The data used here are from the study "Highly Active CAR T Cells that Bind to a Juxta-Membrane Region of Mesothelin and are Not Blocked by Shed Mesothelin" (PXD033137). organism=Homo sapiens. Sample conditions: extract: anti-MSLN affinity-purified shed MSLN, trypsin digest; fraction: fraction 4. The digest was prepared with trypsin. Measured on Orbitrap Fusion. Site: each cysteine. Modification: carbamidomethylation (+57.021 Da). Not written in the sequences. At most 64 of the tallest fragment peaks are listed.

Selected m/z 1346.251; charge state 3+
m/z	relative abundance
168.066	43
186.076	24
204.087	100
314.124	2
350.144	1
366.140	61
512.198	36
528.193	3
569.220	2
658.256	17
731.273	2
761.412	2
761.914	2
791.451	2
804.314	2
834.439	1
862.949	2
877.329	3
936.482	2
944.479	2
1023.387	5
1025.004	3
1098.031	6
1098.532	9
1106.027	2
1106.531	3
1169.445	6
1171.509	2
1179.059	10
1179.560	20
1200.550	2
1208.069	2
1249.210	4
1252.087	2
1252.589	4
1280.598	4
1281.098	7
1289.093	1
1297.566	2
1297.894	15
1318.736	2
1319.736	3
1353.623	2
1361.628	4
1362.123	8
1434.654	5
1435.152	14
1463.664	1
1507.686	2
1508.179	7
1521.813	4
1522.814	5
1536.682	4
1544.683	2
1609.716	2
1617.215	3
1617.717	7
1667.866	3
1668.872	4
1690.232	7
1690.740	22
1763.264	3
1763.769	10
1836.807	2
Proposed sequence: no confident match
Precursor neutral mass: 4035.731 Da